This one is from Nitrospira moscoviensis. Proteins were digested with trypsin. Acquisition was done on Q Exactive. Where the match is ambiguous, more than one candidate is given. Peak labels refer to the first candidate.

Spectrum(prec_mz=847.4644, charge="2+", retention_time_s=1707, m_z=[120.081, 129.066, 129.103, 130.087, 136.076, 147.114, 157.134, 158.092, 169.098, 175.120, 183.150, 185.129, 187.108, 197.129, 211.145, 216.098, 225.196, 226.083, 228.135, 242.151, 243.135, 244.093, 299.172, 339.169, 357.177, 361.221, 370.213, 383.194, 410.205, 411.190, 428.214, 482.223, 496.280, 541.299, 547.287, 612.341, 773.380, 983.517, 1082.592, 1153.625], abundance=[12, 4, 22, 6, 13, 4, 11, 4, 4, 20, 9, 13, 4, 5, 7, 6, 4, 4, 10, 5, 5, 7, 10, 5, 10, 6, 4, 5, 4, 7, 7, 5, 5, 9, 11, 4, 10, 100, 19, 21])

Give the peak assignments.
* 175.120 = y1
* 361.221 = y3
* 547.287 = y5
* 773.380 = y7
* 983.517 = y9
* 1082.592 = y10
* 1153.625 = y11
* 185.129 = b2
* 428.214 = b4
* 541.299 = b5
* 612.341 = b6
* 158.092 = y1-NH3
* 410.205 = b4-H2O
* 411.190 = b4-NH3
* 157.134 = a2
* 169.098 = int. SV-H2O
* 183.150 = int. PL-CO
* 187.108 = int. SV
* 197.129 = int. VP
* 211.145 = int. PL
* 216.098 = int. EN-CO
* 226.083 = int. EN-H2O
* 228.135 = int. NL
* 243.135 = int. LE
* 244.093 = int. EN
* 299.172 = int. NLA
* 339.169 = int. LEN-H2O
* 357.177 = int. LEN

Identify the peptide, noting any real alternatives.
ALENLAVPLPEGESVR [firm, 98%]

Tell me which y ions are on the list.
y1, y3, y5, y7, y9, y10 and y11.

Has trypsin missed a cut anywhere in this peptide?
Zero missed sites.

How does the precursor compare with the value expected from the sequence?
We calculate m/z 847.4596, so the error is +5.7 ppm.